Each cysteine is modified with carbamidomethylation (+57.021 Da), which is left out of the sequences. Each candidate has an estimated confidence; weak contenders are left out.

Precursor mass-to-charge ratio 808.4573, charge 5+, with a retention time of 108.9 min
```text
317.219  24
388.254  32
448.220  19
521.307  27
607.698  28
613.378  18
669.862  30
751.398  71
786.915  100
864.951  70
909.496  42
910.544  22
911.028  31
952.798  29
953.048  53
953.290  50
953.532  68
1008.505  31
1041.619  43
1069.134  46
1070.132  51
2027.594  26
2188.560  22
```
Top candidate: MVPPVQVSPLIKLGRYSALFLGVAYGATRYNYLKPR - 60%
Assignments:
```text
317.219  24 ?
388.254  32 ?
448.220  19 ?
521.307  27 int(PPVQV)
607.698  28 ?
613.378  18 ?
669.862  30 y11 2+
751.398  71 y12 2+
786.915  100 y13 2+
864.951  70 y15 2+
909.496  42 ?
910.544  22 ?
911.028  31 ?
952.798  29 ?
953.048  53 ?
953.290  50 ?
953.532  68 y7
1008.505  31 ?
1041.619  43 ?
1069.134  46 ?
1070.132  51 ?
2027.594  26 ?
2188.560  22 ?
```

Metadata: Sample organism: Homo sapiens. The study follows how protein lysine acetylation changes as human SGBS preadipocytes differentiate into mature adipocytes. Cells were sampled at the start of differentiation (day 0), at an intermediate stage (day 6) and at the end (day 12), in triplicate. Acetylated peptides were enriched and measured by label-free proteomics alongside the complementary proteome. Sample conditions: strain: SGBS; material: differentiating adipocytes (cells); treatment: adipogenic differentiation; extract: acetyl-lysine immunoaffinity enriched peptides. Enzyme: trypsin. Data were collected on Q Exactive HF.